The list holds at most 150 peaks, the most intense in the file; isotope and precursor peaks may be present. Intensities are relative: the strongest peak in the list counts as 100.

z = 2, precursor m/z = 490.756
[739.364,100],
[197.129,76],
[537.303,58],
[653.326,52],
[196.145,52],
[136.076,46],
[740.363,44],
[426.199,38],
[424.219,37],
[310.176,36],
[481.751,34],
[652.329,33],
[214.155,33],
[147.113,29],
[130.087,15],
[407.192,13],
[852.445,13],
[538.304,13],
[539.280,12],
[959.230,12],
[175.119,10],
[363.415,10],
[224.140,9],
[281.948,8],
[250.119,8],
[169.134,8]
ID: QLSDLNYK
Posterior probability: 0.99
Elemental formula: C43H69N11O15
Calculated monoisotopic mass: 979.4975 Da
Share of listed intensity explained: 77%
Bond coverage: 7 of 7
Neutral mass: 979.497 Da
Stretches of unproven order: none
Marked peaks:
147.113,y1 +K
310.176,y2 +Y
424.219,y3 +N
537.303,y4 +L
652.329,y5 +D
739.364,y6 +S
852.445,y7 +L
130.087,y1-NH3
407.192,y3-NH3
224.140,b2-H2O
426.199,b4-H2O
539.280,b5-H2O
653.326,b6-H2O
214.155,a2
481.751,parent-H2O++
136.076,imm. Y
538.304,y4 iso1
740.363,y6 iso1

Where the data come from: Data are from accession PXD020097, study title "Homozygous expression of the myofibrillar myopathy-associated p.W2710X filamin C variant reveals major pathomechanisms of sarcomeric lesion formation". Sample from Mus musculus. Recorded for this sample: material: soleus muscle fiber sarcoplasm, laser-microdissected; extract: tryptic digest. Proteins were cut into peptides with trypsin. Recorded on Q Exactive.